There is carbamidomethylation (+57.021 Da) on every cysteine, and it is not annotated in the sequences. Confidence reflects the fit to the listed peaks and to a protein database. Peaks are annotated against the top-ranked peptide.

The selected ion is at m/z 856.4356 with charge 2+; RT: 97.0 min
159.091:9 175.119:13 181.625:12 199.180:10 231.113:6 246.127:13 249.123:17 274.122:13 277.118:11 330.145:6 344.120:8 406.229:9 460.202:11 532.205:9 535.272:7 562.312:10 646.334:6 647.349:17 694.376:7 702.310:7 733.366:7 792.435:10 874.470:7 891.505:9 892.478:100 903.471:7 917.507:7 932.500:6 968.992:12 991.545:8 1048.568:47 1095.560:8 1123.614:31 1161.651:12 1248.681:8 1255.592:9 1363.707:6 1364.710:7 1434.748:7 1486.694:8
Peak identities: y4 (406.229), y5 (535.272), y8 (892.478), y9 (991.545), y10 (1048.568), y11 (1161.651), y12 (1248.681), y13 (1363.707), y14 (1434.748), b2 (277.118), y8-H2O (874.470), b3-H2O (330.145), b5-H2O (532.205), b7-H2O (702.310), a2 (249.123), y13 M+1 (1364.710)
Hits:
- EFADSLGVPFLETSAK with an M+1 precursor	0.90
Modifications: none
Matched intensity: 52%
Stretches of unproven order: E1-F2, P9-L11, T13-K16

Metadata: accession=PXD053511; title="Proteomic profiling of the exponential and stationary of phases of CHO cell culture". Source species: Cricetulus griseus. Sample conditions: strain: CHO-K1GS (non-antibody producing); material: cell pellet; medium: CD FortiCHO with 4 mM L-glutamine; treatment: cycloheximide before harvest; dose: 100 µg/ml for 5 min; time: 96 h (exponential phase). Peptides were generated by digestion with trypsin. Precursors were fragmented using HCD; instrument: Orbitrap Eclipse.